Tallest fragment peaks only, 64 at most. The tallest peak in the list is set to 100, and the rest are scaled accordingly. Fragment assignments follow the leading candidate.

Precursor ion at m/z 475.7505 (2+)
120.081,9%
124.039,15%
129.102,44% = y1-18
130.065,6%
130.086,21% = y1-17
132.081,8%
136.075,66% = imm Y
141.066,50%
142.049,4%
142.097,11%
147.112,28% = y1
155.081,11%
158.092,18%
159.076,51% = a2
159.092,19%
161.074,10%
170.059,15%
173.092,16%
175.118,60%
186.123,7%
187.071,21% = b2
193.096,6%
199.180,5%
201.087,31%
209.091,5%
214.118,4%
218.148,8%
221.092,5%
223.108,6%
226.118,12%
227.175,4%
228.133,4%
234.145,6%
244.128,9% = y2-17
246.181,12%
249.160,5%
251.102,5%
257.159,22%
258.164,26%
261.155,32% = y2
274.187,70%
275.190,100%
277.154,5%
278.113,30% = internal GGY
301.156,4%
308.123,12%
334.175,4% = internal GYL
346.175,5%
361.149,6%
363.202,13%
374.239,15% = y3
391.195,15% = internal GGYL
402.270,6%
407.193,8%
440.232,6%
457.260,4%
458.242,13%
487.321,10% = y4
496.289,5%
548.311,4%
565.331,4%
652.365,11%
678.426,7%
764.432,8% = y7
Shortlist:
- GEGGYLLNK (high, 99%)
PTMs: none
Molecular formula: C42H67N11O14
Error: -0.5 ppm
Cleavages seen: 5 of 8

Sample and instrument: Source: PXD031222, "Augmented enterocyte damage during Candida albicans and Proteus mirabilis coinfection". Species in the dataset: Candida albicans and Proteus mirabilis HI4320. Experimental condition: strain: HI4320; medium: KBM cell culture medium; treatment: none (unconditioned medium); time: 5 h. Digestion enzyme: trypsin. Acquired on Q Exactive HF.